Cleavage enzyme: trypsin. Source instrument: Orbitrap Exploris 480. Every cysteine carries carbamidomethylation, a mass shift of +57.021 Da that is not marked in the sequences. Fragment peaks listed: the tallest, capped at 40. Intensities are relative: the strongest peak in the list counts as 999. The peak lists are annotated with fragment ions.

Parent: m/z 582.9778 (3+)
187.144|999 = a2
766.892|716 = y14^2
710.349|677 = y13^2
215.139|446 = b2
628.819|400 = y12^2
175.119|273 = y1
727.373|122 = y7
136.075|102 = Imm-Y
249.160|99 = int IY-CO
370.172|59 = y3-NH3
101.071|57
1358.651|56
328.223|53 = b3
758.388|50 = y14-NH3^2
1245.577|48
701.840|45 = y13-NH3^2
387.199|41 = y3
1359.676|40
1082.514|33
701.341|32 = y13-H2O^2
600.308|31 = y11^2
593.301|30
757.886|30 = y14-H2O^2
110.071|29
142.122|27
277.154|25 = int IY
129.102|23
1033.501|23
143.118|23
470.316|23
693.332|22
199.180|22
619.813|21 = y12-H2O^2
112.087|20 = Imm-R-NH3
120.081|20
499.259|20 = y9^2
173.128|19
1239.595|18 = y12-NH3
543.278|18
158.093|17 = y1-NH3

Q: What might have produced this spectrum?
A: {"TIIYGTTNRPSGVPDR": "high"}

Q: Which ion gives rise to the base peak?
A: That's a2 at m/z 187.144, in other words the first 2 residues (TI), charge 1+, minus CO.

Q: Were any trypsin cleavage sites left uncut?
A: None.